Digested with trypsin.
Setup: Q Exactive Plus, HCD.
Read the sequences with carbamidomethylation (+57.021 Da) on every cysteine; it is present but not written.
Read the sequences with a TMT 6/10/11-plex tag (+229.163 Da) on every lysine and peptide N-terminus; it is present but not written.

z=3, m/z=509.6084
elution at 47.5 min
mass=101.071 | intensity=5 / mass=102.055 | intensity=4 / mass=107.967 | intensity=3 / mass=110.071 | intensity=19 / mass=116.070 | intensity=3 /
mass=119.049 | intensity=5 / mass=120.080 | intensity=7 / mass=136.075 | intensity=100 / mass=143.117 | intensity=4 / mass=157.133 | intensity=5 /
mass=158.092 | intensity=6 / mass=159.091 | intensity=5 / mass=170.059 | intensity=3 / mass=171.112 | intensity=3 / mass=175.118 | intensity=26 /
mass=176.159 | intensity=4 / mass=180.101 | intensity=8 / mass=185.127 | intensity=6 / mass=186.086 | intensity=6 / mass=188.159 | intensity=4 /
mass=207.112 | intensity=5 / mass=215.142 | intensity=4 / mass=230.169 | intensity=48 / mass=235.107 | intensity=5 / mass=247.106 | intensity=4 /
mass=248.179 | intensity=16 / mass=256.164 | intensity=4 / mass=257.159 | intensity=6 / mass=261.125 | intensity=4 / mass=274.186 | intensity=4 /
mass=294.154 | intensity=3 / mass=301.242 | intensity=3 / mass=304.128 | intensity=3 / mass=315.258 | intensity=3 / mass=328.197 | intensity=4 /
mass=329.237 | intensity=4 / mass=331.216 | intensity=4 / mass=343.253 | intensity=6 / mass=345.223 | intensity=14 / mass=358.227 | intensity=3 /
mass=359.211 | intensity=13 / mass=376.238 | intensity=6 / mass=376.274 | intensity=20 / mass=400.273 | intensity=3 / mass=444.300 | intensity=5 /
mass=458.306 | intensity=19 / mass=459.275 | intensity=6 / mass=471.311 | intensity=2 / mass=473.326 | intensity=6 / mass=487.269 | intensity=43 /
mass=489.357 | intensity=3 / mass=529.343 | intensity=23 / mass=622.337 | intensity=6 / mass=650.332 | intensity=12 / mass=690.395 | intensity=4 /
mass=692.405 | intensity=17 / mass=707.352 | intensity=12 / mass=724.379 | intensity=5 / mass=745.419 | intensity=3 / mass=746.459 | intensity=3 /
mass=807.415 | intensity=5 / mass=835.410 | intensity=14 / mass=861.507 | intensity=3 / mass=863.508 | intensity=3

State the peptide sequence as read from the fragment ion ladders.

Taking the precursor at m/z 509.6084 with its charge of 3+, we get a neutral mass of 1525.803 Da.

The y series is read from the C-terminus and starts from water plus a proton (19.018):
y1 175.118: +156.100 = R
y2 274.186: +99.068 = V
y3 345.223: +71.037 = A
y4 458.306: +113.083 = L/I
y5 529.343: +71.037 = A
y6 692.405: +163.062 = Y
Beyond the last y ion, up to the whole peptide (MH+): 834.41 = an unassigned stretch

b series from the N-terminal end, starting value H+ (1.007):
b1 359.211: +358.204 = E with the terminal +229.16
b2 487.269: +128.058 = Q
b3 650.332: +163.063 = Y
b4 707.352: +57.020 = G
b5 835.410: +128.058 = Q

Sequence matched: EQYGQYALAVR (theoretical mass 1525.809 Da). The steps do not tell L from I, so the letters chosen there are not shown by the ladders.

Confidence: high
Fragment ions:
136.075  imm(Y)
230.169  whole tag
487.269  b2
175.118  y1
529.343  y5
458.306  y4
692.405  y6
835.410  b5
345.223  y3
359.211  b1
650.332  b3
707.352  b4
622.337  a3
459.275  a2
186.086  internal-GQ
158.092  y1-NH3
185.127  internal-AL
257.159  y2-NH3
101.071  imm(Q)
807.415  a5
207.112  internal-YA-CO
157.133  internal-AL-CO
235.107  internal-YA
274.186  y2
143.117  internal-AV-CO
102.055  imm(E)
328.197  y3-NH3
256.164  internal-ALA
331.216  a1
171.112  internal-AV